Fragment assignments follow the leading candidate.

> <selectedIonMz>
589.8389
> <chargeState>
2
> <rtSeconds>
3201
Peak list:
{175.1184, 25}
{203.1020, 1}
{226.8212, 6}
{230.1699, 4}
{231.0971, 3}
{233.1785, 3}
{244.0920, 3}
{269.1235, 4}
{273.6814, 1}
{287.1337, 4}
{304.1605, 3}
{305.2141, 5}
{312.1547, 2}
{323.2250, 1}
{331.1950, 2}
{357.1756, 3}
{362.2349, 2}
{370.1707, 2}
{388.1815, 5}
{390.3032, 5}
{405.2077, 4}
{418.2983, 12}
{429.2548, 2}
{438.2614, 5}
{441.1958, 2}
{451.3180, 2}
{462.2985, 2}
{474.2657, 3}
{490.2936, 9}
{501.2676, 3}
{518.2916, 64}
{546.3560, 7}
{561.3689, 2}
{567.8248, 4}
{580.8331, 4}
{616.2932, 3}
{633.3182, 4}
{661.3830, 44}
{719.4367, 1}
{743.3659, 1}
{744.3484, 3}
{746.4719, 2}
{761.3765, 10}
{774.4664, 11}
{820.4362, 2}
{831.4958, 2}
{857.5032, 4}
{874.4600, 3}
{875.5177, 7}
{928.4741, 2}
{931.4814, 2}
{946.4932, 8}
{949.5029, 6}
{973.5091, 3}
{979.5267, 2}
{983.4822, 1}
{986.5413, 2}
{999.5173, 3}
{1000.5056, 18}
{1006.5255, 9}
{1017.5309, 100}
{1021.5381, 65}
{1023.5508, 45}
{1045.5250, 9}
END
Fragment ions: 175.12 y1 +R; 304.16 y2 +E; 405.21 y3 +T; 518.29 y4 +L; 633.32 y5 +D; 761.38 y6 +Q; 418.30 b1 +(+304.21)-I; 546.36 b2 +Q; 661.38 b3 +D; 774.47 b4 +L; 875.52 b5 +T; 287.13 y2-NH3; 388.18 y3-NH3; 501.27 y4-NH3; 616.29 y5-NH3; 743.37 y6-H2O; 744.35 y6-NH3; 857.50 b5-H2O; 986.54 b6-H2O; 390.30 a1; 746.47 a4; 580.83 prec-H2O²⁺; 357.18 int QDL; 305.21 whole tag
Top hit: (+304.21)-IQDLTER
Estimated confidence: confident
Modifications: a TMTpro tag on the N-terminus
Elemental formula: C44[13C]7H88N12[15N]2O17
Bonds covered: 6 of 6
Observed mass: 1177.663 Da

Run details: Peptides were generated by digestion with trypsin. Instrument used: Orbitrap Fusion Lumos.